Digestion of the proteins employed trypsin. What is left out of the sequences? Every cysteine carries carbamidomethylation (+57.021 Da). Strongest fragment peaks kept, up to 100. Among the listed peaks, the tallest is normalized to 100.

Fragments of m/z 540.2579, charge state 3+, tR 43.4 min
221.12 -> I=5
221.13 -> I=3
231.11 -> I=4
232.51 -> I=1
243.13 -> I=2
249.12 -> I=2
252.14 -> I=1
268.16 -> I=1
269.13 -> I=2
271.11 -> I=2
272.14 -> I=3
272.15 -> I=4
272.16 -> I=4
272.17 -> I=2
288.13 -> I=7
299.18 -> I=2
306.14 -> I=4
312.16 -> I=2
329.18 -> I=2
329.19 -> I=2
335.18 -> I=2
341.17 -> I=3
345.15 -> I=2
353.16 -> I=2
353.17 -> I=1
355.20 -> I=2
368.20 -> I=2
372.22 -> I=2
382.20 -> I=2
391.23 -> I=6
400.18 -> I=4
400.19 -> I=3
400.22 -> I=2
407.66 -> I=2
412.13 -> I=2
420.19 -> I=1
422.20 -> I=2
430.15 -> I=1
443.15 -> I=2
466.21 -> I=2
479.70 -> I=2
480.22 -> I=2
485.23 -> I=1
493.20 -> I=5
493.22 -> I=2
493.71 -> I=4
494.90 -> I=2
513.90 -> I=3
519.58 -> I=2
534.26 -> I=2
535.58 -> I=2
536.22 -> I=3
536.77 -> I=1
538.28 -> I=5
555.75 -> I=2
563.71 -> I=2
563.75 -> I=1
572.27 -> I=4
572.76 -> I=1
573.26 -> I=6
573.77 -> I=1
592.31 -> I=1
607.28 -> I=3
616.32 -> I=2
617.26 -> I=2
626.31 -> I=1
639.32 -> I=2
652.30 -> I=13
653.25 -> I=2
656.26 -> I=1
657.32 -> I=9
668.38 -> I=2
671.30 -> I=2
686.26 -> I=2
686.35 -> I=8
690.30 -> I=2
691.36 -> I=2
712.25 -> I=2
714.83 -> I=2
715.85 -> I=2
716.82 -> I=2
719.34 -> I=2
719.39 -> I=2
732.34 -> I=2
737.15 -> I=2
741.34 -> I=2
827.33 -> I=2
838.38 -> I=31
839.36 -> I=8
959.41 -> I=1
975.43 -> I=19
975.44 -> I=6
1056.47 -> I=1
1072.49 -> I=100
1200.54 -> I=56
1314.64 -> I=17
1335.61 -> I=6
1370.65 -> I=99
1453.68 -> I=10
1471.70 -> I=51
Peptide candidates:
1) FTGLGAPHWDQYAR (0.99)
Calculated monoisotopic mass: 1617.7688 Da
Precursor mass error: -10.5 ppm
Observed mass: 1617.752 Da
Cleavage: one end was not made by the enzyme
Order taken from the database: D10-R14
Matched peaks: a2 at 221.13, b2-H2O at 231.11, b2 at 249.12, b3-H2O at 288.13, b3 at 306.14, b8-H2O 2+ at 382.20, y7-NH3 2+ at 479.70, prec-H2O 3+ at 534.26, y9-NH3 2+ at 563.75, y9 2+ at 572.27, y5 at 652.30, y11 2+ at 657.32, y6 at 838.38, y7 at 975.44, y8 at 1072.49, y10 at 1200.54, y12 at 1370.65, y13-H2O at 1453.68, y13 at 1471.70